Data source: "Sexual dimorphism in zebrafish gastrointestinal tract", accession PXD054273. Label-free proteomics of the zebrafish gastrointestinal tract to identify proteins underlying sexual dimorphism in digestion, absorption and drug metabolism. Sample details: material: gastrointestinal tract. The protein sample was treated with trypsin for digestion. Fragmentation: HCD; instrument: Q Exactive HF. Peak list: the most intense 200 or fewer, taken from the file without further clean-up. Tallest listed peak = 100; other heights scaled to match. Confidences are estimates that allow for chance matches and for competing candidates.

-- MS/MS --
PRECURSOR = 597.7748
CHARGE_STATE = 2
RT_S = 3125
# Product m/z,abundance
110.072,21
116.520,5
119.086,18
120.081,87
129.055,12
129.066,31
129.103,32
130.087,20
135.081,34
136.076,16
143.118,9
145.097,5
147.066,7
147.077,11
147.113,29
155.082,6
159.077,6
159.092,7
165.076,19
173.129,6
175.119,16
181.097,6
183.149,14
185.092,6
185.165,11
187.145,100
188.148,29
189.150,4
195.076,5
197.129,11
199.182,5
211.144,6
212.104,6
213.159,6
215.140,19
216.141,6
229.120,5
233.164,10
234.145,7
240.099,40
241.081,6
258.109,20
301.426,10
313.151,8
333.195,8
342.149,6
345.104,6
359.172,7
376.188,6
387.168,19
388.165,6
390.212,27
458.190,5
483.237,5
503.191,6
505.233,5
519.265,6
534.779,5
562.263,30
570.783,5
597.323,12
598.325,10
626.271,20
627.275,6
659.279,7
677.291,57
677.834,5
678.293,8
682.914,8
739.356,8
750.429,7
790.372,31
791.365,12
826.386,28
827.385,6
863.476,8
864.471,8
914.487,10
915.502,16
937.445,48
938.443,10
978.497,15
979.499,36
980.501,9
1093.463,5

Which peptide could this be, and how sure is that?
#1 EQFLDGDGWK, 99%

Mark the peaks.
y1 = 147.113; y2 = 333.195; y3 = 390.212; y5 = 562.263; y6 = 677.291; y7 = 790.372; y8 = 937.445; b2 = 258.109; y1-H2O = 129.103; y1-NH3 = 130.087; y6-H2O = 659.279; b2-H2O = 240.099; b2-NH3 = 241.081; b3-H2O = 387.168; internal DGDG = 345.104; internal FLD = 376.188; immonium F = 120.081; immonium W = 159.092; y6 isotope = 678.293; y8 isotope = 938.443

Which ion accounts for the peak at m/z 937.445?
The peak at m/z 937.445 belongs to y8, i.e. the last 8 residues (FLDGDGWK), charge 1+.